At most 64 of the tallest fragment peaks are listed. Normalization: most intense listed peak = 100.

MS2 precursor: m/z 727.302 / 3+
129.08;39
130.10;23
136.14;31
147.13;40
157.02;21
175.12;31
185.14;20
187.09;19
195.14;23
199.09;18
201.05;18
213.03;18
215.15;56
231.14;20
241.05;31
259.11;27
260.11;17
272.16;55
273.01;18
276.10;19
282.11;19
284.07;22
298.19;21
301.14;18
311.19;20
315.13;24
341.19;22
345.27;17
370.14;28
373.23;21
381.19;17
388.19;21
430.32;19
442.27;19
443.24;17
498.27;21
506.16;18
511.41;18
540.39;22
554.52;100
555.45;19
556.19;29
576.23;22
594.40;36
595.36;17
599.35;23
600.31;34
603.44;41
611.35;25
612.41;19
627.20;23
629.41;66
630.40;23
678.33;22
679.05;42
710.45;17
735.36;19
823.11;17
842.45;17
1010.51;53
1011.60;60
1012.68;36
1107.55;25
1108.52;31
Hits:
  EEEEGAAATSPPAEEAAS(+79.97)PEK, 99%
PTMs: phosphorylation on S18 | Formula: C86H135N22O42P | Intensity explained: 37% | Bonds covered: 10 of 20 | Protein: Neurofilament heavy polypeptide (Nefh, P19246) | Location: 491-511 | Taxon: Mus musculus | Observed mass: 2178.884 Da | Stretches of unproven order: E4-S10, A13-A16
Fragment assignments: 129.08 is y1-H2O, 147.13 is y1, 231.14 is a2, 259.11 is b2, 276.10 is y2, 370.14 is b3-H2O, 373.23 is y3, 388.19 is b3, 442.27 is y4-H3PO4, 540.39 is y4, 554.52 is y11-H3PO4^2+ or y10^2+, 556.19 is b5-H2O, 603.44 is y11^2+, 611.35 is y5, 627.20 is b6-H2O, 842.45 is y8-H3PO4, 1011.60 is y9, 1012.68 is y9 iso1, 1107.55 is y11-H3PO4, 1108.52 is y10

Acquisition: Source species: Mus musculus. The instrument was Orbitrap Fusion Lumos. Fragment m/z values are accurate only to about 0.5.